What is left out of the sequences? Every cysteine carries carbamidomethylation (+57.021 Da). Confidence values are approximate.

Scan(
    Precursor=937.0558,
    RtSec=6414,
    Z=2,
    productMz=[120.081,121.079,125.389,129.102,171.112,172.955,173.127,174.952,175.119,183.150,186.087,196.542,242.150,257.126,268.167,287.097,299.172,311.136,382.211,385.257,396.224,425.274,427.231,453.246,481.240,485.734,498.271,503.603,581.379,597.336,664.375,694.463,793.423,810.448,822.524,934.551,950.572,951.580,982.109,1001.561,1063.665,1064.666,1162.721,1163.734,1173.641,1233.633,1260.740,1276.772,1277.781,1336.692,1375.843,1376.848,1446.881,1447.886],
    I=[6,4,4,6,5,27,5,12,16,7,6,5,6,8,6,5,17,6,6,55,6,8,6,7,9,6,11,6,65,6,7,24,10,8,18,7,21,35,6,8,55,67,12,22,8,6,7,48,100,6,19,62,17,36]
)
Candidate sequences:
1. GALGQAVNVLQQLPVPLR | 0.99
Modifications: none | Formula: C84H145N25O23 | Share of listed intensity explained: 52% | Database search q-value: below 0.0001 | From protein: Plastid-lipid-associated protein 13 (KIW84_062793, A0A9D4W5Y0) | Protein positions: 222-239 | Species: Pisum sativum | Measured neutral mass: 1872.097 Da
Annotation:
175.12 y1
385.26 y3
581.38 y5
694.46 y6
822.52 y7
950.57 y8
1063.67 y9
1276.77 y11
1375.84 y12
1446.88 y13
242.15 b3
299.17 b4
427.23 b5
498.27 b6
597.34 b7
810.45 b9
481.24 b6-NH3
793.42 b9-NH3
171.11 int. LG
186.09 int. GQ
257.13 int. QQ
1064.67 y9 iso1

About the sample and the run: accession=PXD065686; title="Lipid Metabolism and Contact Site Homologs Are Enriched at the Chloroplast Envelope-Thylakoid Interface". Material from Lathyrus oleraceus was analysed. Digestion of the proteins employed trypsin. Measured on Orbitrap Eclipse.